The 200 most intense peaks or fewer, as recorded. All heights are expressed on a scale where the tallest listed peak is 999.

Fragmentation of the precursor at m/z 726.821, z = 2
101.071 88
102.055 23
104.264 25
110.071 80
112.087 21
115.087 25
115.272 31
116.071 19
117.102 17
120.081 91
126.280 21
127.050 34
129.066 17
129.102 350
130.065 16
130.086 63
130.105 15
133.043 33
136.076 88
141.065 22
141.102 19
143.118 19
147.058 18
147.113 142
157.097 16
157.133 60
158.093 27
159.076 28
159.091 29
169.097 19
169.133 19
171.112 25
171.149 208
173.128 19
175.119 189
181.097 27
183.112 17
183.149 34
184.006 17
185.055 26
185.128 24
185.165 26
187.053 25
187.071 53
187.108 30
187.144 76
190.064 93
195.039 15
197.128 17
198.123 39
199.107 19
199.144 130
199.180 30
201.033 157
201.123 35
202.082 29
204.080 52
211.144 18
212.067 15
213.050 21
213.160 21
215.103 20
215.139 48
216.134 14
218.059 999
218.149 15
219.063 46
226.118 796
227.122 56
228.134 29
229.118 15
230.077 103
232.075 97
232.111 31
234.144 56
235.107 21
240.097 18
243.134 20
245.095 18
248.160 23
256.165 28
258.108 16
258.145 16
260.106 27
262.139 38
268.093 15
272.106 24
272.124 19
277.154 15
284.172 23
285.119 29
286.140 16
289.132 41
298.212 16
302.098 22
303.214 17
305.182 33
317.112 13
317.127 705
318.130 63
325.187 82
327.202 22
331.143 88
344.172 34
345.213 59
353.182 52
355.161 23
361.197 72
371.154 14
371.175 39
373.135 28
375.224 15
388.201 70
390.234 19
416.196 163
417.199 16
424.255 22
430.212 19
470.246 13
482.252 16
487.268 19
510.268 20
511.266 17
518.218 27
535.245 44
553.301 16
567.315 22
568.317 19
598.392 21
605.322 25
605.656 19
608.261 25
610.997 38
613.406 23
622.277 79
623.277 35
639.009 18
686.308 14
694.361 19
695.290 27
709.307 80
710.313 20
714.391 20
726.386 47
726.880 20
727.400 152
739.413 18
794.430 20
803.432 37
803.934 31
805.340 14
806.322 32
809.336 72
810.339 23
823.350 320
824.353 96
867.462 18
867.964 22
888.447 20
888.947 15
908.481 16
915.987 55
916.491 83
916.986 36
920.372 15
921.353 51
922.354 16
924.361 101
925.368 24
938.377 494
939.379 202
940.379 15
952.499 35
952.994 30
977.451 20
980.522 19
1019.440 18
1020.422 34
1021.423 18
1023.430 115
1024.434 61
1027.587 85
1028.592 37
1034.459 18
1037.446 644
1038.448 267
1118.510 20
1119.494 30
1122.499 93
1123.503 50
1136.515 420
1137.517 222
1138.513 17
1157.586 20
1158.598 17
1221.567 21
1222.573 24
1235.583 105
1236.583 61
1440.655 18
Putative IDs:
  GC(cam)VVVDNSSC(pam)WR [good]
Modifications: carbamidomethylation on C2 and propionamide on C10
Formula: C59H93N19O20S2
Calculated monoisotopic mass: 1451.6286 Da
Bond coverage: 10 of 11
From protein: Aspartate-semialdehyde dehydrogenase (asd, A3DE16)
Measured neutral mass: 1451.627 Da
Residues the ladder does not order: G1-C2
Fragment annotation: 112.087 (imm R-NH3); 133.043 (imm C(cam)); 158.093 (y1-NH3); 159.091 (imm W); 171.149 (int VV-CO); 175.119 (y1); 187.108 (int VD-CO); 190.064 (a2); 199.144 (int VV); 202.082 (int NS); 215.103 (int VD); 218.059 (b2); 219.063 (b2 iso1); 230.077 (int DN); 232.111 (int C(cam)V-CO); 260.106 (int C(cam)V); 289.132 (a3); 298.212 (int VVV); 317.127 (b3); 318.130 (b3 iso1); 344.172 (y2-NH3); 361.197 (y2); 388.201 (a4); 416.196 (b4); 417.199 (b4 iso1); 518.218 (y3-NH3); 535.245 (y3); 622.277 (y4); 623.277 (y4 iso1); 709.307 (y5); 710.313 (y5 iso1); 805.340 (y6-H2O); 806.322 (y6-NH3); 823.350 (y6); 824.353 (y6 iso1); 920.372 (y7-H2O); 921.353 (y7-NH3); 922.354 (y7-NH3 iso1); 938.377 (y7); 939.379 (y7 iso1); 940.379 (y7 iso2); 1019.440 (y8-H2O); 1020.422 (y8-NH3); 1021.423 (y8-NH3 iso1); 1037.446 (y8); 1038.448 (y8 iso1); 1118.510 (y9-H2O); 1119.494 (y9-NH3); 1136.515 (y9); 1137.517 (y9 iso1); 1138.513 (y9 iso2); 1235.583 (y10); 1236.583 (y10 iso1)

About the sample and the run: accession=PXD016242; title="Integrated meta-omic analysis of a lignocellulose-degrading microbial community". Sample conditions: organism: SEM1b microbial consortium (Ruminiclostridium thermocellum, Coprothermobacter proteolyticus, Methanothermobacter thermautotrophicus and others); material: cells from culture; medium: spruce cellulose medium; time: 13 h. Peptides were produced with trypsin as the protease. Instrument and fragmentation method: Q Exactive, HCD.